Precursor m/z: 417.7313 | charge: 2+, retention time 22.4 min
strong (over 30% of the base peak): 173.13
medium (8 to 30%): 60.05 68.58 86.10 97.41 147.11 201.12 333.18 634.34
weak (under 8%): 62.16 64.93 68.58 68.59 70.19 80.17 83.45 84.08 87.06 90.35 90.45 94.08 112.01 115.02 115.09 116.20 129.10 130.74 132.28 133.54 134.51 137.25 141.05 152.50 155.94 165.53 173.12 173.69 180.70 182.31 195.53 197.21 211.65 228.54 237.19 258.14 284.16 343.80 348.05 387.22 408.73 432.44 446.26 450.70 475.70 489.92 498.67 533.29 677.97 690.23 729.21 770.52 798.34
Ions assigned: a2 173.13 | y6 634.34 | imm L/I 86.10 | b2 201.12 | y3 333.18 | y1 147.11 | a1 60.05 | y4 446.26 | y2-H2O 258.14 | precursor-H2O++ 408.73 | y5 533.29 | y1-H2O 129.10 | imm K-NH3 84.08 | b3-H2O 284.16
Top hit: SLTSIGEK
Conf.: almost certain
Other possibilities: none
Precursor error: -1.7 ppm; Share of listed intensity explained: 59%; Backbone bonds with an ion: 5 of 7; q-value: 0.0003; Measured neutral mass: 833.448 Da; Stretches of unproven order: S1-L2, G6-E7

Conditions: Sample from Glycine max. The study sought target peptides for detecting soy protein in foods such as a cookie matrix using parallel reaction monitoring. Soy ingredients were extracted and digested and analysed by data-dependent discovery LC-MS/MS to find candidate peptides. Conditions of this sample: material: seed (soy ingredient); extract: Tris-HCl urea DTT PVPP buffer, tryptic digest. Cleaved with trypsin. The mass spectrometer used was Q Exactive, with HCD as the fragmentation method.